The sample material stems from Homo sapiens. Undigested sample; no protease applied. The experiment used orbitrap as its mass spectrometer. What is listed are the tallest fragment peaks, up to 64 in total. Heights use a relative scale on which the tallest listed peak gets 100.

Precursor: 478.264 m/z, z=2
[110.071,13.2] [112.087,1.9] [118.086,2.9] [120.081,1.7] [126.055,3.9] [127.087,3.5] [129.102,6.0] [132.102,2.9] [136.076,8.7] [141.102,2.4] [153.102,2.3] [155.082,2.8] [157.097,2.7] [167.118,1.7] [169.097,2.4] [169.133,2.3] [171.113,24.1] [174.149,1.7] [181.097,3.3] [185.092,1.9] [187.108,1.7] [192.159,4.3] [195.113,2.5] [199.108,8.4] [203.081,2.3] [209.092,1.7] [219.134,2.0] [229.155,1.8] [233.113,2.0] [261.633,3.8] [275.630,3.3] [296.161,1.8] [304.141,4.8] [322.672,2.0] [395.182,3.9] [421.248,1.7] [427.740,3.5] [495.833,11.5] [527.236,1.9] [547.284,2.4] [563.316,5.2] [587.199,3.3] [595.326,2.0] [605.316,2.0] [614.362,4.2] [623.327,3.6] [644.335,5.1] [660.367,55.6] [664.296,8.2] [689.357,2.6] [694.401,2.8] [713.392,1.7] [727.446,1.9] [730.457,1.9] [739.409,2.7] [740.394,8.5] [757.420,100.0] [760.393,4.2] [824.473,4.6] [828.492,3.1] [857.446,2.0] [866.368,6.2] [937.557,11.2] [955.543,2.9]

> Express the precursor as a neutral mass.
It comes to 954.513 Da, via (m/z − 1.00728) × 2.

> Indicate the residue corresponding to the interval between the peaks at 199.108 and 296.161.
The spacing of 97.053 matches proline (P), whose residue mass is 97.053.

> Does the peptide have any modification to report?
None to report.

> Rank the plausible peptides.
TPPPSTRSL [very high, 99%]

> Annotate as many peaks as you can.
{"112.087": "imm. R-NH3", "132.102": "y1", "157.097": "int PS-CO", "167.118": "int PP-CO", "171.113": "a2", "181.097": "b2-H2O", "185.092": "int PS", "195.113": "int PP", "199.108": "b2", "219.134": "y2", "296.161": "b3", "427.740": "y8(2+)", "563.316": "y5", "660.367": "y6", "739.409": "y7-H2O", "740.394": "y7-NH3", "757.420": "y7"}

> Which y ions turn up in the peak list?
y1, y2, y5, y6, y7 and y8.